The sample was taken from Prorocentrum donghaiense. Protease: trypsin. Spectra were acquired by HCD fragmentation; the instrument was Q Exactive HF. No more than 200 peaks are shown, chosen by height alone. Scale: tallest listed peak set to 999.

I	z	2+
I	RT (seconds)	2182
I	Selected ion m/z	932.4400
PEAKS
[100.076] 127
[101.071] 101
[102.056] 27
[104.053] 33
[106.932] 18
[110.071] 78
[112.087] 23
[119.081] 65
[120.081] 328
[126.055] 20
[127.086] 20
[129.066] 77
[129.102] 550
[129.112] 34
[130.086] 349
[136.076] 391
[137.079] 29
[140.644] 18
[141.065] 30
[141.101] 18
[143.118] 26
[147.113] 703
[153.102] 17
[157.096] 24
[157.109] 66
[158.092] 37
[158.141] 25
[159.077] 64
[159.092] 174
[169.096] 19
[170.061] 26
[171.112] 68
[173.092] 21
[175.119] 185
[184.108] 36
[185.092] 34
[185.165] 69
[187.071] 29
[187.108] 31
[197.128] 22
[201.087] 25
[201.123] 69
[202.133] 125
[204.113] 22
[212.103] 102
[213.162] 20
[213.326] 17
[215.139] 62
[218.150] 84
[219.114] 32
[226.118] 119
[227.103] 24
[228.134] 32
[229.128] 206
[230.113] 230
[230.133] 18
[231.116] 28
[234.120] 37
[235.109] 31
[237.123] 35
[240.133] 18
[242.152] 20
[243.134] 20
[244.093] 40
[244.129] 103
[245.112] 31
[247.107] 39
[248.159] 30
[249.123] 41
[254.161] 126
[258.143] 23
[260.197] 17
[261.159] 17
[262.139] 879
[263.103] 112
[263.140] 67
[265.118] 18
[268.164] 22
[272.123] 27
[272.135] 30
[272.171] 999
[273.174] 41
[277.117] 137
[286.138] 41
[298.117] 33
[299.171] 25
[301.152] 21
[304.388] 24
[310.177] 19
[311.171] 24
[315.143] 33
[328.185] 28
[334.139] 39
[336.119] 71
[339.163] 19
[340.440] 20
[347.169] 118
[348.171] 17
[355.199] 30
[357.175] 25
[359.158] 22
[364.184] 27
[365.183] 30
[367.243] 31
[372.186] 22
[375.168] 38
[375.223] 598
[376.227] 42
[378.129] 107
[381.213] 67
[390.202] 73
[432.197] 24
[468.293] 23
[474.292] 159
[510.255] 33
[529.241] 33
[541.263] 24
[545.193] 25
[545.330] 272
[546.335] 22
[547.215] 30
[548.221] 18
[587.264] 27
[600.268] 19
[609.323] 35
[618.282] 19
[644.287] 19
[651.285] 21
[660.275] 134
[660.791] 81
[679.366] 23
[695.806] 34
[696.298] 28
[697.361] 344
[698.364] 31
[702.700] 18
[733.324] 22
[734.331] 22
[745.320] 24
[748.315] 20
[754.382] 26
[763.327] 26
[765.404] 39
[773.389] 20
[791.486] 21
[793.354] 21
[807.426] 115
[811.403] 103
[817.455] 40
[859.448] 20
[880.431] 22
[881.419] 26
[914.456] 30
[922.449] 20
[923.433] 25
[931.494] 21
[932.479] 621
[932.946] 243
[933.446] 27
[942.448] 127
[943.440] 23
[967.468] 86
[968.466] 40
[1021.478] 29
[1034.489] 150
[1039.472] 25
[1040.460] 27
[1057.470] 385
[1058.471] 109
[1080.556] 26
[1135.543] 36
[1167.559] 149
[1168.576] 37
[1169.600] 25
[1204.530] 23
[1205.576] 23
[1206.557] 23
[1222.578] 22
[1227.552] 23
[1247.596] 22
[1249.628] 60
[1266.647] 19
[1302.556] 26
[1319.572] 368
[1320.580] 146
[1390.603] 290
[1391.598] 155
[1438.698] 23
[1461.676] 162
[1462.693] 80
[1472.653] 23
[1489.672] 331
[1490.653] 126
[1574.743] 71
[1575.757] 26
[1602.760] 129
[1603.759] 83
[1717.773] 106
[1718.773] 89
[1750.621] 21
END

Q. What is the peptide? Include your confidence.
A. RPLSGADGGMDFDAVIDK - 0.90

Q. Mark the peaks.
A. 262.139 y2+, 147.113 y1+, 375.223 y3+, 129.102 y1-H2O+, 1057.470 b11+, 1319.572 b13+, 130.086 y1-NH3+, 697.361 b7+, 1489.672 b15+, 120.081 immonium F, 1390.603 b14+, 545.330 y5+, 1461.676 a15+, 474.292 y4+, 1391.598 b14+ 13C, 1320.580 b13+ 13C, 1602.760 b16+, 942.448 b10+, 254.161 b2+, 807.426 y7+, 263.103 DF internal, 1058.471 b11+ 13C, 378.129 DFD internal, 1717.773 b17+, 811.403 b9+, 244.129 y2-H2O+, 101.071 GA-CO internal, 1718.773 b17+ 13C, 1603.759 b16+ 13C, 129.066 GA internal, 201.123 LS internal, 171.112 AV internal, 263.140 y2+ 13C, 159.077 AD-CO internal, 376.227 y3+ 13C, 286.138 DAV internal, 244.093 GAD internal, 334.139 FDA internal, 695.806 b14++, 129.112 a1+, 104.053 immonium M, 529.241 b11++, 698.364 b7+ 13C, 235.109 DF-CO internal, 245.112 y2-NH3+, 367.243 b3+, 355.199 PLSG internal, 187.071 AD internal, 328.185 VID internal, 754.382 b8+, 143.118 AV-CO internal, 923.433 precursor-H2O++, 541.263 PLSGAD internal, 112.087 immonium R-NH3, 1204.530 b12+, 258.143 LSG internal, 1472.653 b15-NH3+, 546.335 y5+ 13C, 651.285 b13-H2O++, 922.449 y8+, 240.133 LSG-H2O internal

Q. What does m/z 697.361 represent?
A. The peak at m/z 697.361 belongs to b7+, i.e. the first 7 residues (RPLSGAD), charge 1+.

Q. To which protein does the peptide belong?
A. Uncharacterized protein (PCOR1329_LOCUS60292, A0ABN9VT09, Prorocentrum cordatum), residues 89 to 106.

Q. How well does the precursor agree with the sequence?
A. Calc. m/z 932.4489, error -9.6 ppm.

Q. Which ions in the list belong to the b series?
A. b2, b3, b7, b8, b9, b10, b11, b12, b13, b14, b15, b16 and b17.